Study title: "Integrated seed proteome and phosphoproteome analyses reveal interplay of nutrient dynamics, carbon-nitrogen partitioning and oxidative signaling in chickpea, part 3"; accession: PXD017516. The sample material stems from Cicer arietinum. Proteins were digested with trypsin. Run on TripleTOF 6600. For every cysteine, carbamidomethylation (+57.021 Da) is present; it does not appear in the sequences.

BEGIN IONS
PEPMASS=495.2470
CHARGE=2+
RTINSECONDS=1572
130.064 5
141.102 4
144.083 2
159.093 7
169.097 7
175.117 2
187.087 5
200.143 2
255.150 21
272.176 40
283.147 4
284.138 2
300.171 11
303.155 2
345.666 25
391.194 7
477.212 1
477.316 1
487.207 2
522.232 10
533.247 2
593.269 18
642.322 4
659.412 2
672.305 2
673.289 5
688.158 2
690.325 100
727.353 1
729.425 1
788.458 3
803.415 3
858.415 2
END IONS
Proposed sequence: WLPAMSER (0.99)
Mods: none
Formula: C44H68N12O12S
Calculated monoisotopic mass: 988.4800 Da
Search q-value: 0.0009
Taxon: Escherichia coli
Precursor neutral mass: 988.479 Da
Order not fixed by the main ion series: S6-E7
Peak assignments: y1 = 175.117, y3 = 391.194, y4 = 522.232, y5 = 593.269, y6 = 690.325, y6(2+) = 345.666, y7 = 803.415, b2 = 300.171, y6-18 = 672.305, y6-17 = 673.289, a2 = 272.176, internal PA-28 = 141.102, internal PA = 169.097, immonium W = 159.093